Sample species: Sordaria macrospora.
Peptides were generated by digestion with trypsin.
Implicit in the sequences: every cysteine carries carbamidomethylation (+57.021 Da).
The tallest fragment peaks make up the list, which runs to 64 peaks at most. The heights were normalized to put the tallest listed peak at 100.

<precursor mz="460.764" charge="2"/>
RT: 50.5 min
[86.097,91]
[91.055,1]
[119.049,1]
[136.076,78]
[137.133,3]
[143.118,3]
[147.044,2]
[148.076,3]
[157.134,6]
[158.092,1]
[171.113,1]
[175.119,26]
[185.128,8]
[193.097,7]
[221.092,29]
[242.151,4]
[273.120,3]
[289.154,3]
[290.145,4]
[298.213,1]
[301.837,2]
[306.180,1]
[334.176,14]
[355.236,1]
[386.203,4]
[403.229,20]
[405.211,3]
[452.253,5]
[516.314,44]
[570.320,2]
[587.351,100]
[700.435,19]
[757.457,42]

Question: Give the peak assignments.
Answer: 175.119 = y1; 290.145 = y2; 403.229 = y3; 516.314 = y4; 587.351 = y5; 700.435 = y6; 757.457 = y7; 221.092 = b2; 334.176 = b3; 405.211 = b4; 158.092 = y1-NH3; 273.120 = y2-NH3; 386.203 = y3-NH3; 570.320 = y5-NH3; 193.097 = a2; 306.180 = a3; 452.253 = p-NH3 2+; 143.118 = internal GI-CO; 157.134 = internal IA-CO; 171.113 = internal GI; 185.128 = internal IA; 242.151 = internal GIA; 298.213 = internal IAL; 355.236 = internal GIAL; 86.097 = immonium L/I; 136.076 = immonium Y

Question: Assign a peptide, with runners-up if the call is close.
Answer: YGIALLDR (confident, 99%)

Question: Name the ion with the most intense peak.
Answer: At m/z 587.351 the ion is y5, which denotes the last 5 residues (ALLDR), charge 1+.

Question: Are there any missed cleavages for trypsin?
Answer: No missed sites.

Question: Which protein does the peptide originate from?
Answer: SMP-30/Gluconolactonase/LRE-like region domain-containing protein (SMACR_06488, A0A8S8ZM65), residues 88 to 95.

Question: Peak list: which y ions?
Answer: y1, y2, y3, y4, y5, y6 and y7.